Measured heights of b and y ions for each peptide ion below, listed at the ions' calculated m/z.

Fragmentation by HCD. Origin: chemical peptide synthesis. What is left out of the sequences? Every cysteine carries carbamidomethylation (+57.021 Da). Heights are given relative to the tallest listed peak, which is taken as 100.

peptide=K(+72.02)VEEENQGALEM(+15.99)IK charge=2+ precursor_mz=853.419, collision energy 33
147.1128 42 "y1"
260.1969 4 "y2"
300.1918 9 "b2"
429.2344 9 "b3"
558.2770 28 "b4"
574.7844 7 "y10++"
1148.5616 100 "y10"
1559.7257 6 "b13"

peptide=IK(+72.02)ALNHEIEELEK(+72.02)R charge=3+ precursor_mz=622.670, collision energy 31
175.1190 36 "y1"
309.1845 1 "y4++"
314.2074 64 "b2"
375.2189 77 "b6++"
385.2445 38 "b3"
439.7402 83 "b7++"
496.2822 9 "b8++"
498.3286 11 "b4"
504.2776 41 "y3"
559.2904 7 "y8++"
612.3715 12 "b5"
617.3617 35 "y4"
625.3248 6 "b10++"
627.8199 23 "y9++"
684.8413 31 "y10++"
741.3834 28 "y11++"
746.3881 37 "b12++"
746.4043 37 "y5"
749.4304 5 "b6"
776.9019 100 "y12++"
875.4469 62 "y6"
876.9600 69 "y13++"
878.4730 15 "b7"
988.5309 71 "y7"
991.5571 1 "b8"
1117.5735 35 "y8"
1120.5997 1 "b9"
1249.6423 8 "b10"
1254.6324 4 "y9"
1368.6754 11 "y10"
1481.7594 2 "y11"
1491.7689 1 "b12"

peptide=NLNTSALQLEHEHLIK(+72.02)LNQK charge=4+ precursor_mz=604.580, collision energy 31
138.0893 6 "y2++"
147.1128 74 "y1"
228.1343 100 "b2"
275.1714 10 "y2"
310.1990 6 "y7+++"
342.1772 34 "b3"
351.7109 12 "y5++"
389.2143 34 "y3"
408.2529 5 "y6++"
443.2249 7 "b4"
444.5858 5 "y10+++"
464.7949 6 "y7++"
525.2947 11 "y12+++"
530.2569 3 "b5"
567.9810 6 "y13+++"
597.8457 4 "y9++"
601.2940 15 "b6"
605.6756 8 "y14+++"
629.3547 40 "y15+++"
658.3654 3 "y16+++"
666.3751 71 "y10++"
676.3688 23 "b17+++"
692.0479 17 "y17+++"
702.4145 54 "y5"
730.0622 3 "y18+++"
730.8964 11 "y11++"
744.3655 3 "b13++"
787.4385 42 "y12++"
815.4985 36 "y6"
851.4678 76 "y13++"
857.4496 22 "b15++"
908.0098 34 "y14++"
928.5826 16 "y7"
943.5283 56 "y15++"
987.0444 73 "y16++"
1037.5682 11 "y17++"
1065.6415 8 "y8"
1194.6841 11 "y9"
1331.7430 9 "y10"
1460.7856 2 "y11"